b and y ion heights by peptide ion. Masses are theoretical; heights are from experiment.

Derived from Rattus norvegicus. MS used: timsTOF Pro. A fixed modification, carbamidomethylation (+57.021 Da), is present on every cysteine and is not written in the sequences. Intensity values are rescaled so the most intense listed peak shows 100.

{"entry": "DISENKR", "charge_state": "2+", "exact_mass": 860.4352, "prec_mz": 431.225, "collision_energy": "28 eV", "mz_values": [229.118, 303.214, 316.150, 417.257, 445.193, 546.299, 559.236, 633.331, 687.331, 746.416], "intensity_values": [1, 2, 1, 10, 1, 11, 1, 100, 1, 2], "assignment": ["b2", "y2", "b3", "y3", "b4", "y4", "b5", "y5", "b6", "y6"]}

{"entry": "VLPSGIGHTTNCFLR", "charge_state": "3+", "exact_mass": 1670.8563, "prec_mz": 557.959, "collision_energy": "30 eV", "mz_values": [213.160, 595.302, 638.317, 681.833, 709.345, 730.359, 761.430, 810.393, 911.440, 1048.499, 1105.521], "intensity_values": [53, 37, 53, 48, 42, 100, 29, 32, 24, 21, 16], "assignment": ["b2", "y4", "y11^2+", "y12^2+", "y5", "y13^2+", "b8", "y6", "y7", "y8", "y9"]}

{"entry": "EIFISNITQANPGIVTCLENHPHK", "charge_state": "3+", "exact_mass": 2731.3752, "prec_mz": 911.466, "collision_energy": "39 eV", "mz_values": [243.134, 381.224, 390.202, 503.286, 590.318, 617.803, 632.326, 704.361, 751.383, 761.369, 808.404, 817.445, 843.923, 907.952, 918.493, 958.476, 1015.018, 1034.484, 1046.552, 1072.039, 1115.555, 1135.531, 1172.097, 1231.632, 1245.632, 1347.684, 1404.705, 1498.790, 1501.758], "intensity_values": [26, 29, 59, 47, 100, 56, 32, 22, 57, 45, 26, 41, 41, 36, 18, 80, 11, 28, 19, 27, 53, 13, 31, 22, 28, 13, 13, 13, 14], "assignment": ["b2", "y3", "b3", "b4", "b5", "y10^2+", "y5", "b6", "y13^2+", "y6", "y14^2+", "b7", "y15^2+", "y16^2+", "b8", "y17^2+", "y18^2+", "y8", "b9", "y19^2+", "y20^2+", "y9", "y21^2+", "b11", "y22^2+", "y11", "y12", "b14", "y13"]}

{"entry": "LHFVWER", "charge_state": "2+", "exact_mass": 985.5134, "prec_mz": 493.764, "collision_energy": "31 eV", "mz_values": [304.162, 398.219, 490.241, 589.309, 736.378, 873.437], "intensity_values": [44, 20, 52, 35, 100, 56], "assignment": ["y2", "b3", "y3", "y4", "y5", "y6"]}

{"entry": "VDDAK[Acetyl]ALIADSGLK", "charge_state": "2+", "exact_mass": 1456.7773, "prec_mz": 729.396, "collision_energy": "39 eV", "mz_values": [330.130, 401.167, 404.250, 519.277, 571.272, 590.314, 642.309, 703.398, 755.393, 816.483, 868.477, 887.520, 939.515, 1054.542, 1057.625, 1128.662, 1243.689, 1358.716], "intensity_values": [26, 32, 54, 79, 51, 58, 29, 64, 89, 82, 36, 100, 22, 14, 44, 31, 18, 22], "assignment": ["b3", "b4", "y4", "y5", "b5", "y6", "b6", "y7", "b7", "y8", "b8", "y9", "b9", "b10", "y10", "y11", "y12", "y13"]}

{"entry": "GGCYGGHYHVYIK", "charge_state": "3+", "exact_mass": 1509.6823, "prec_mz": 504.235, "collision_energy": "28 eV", "mz_values": [275.081, 508.769, 537.280, 618.812, 698.827, 727.338, 822.451], "intensity_values": [76, 86, 100, 79, 81, 80, 9], "assignment": ["b3", "y8^2+", "y9^2+", "y10^2+", "y11^2+", "y12^2+", "y6"]}

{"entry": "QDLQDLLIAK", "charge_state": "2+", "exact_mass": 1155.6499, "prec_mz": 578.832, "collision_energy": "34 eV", "mz_values": [331.234, 357.177, 444.318, 557.402, 600.262, 672.429, 713.346, 800.488, 826.430, 913.572, 1028.599], "intensity_values": [50, 100, 49, 62, 59, 79, 68, 80, 20, 31, 29], "assignment": ["y3", "b3", "y4", "y5", "b5", "y6", "b6", "y7", "b7", "y8", "y9"]}

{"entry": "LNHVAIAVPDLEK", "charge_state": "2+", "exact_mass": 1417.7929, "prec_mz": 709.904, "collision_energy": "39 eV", "mz_values": [365.193, 389.239, 464.262, 504.266, 535.299, 601.319, 648.383, 700.388, 719.420, 771.425, 818.488, 884.509, 955.546, 1030.568, 1054.614, 1143.652, 1191.673], "intensity_values": [36, 40, 100, 17, 96, 85, 30, 40, 39, 46, 58, 34, 98, 23, 54, 10, 19], "assignment": ["b3", "y3", "b4", "y4", "b5", "y5", "b6", "y6", "b7", "y7", "b8", "y8", "y9", "b10", "y10", "b11", "y11"]}

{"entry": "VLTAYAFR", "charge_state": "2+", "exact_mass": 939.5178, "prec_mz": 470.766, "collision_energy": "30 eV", "mz_values": [322.187, 556.288, 627.325, 728.373, 841.457], "intensity_values": [60, 72, 100, 88, 52], "assignment": ["y2", "y4", "y5", "y6", "y7"]}

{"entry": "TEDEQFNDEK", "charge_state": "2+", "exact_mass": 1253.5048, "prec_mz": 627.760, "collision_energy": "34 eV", "mz_values": [346.124, 391.182, 475.167, 505.225, 652.294, 750.294, 780.352, 864.337, 909.395, 979.364, 1024.422, 1108.406, 1153.464], "intensity_values": [72, 92, 100, 45, 25, 71, 80, 49, 52, 12, 65, 21, 90], "assignment": ["b3", "y3", "b4", "y4", "y5", "b6", "y6", "b7", "y7", "b8", "y8", "b9", "y9"]}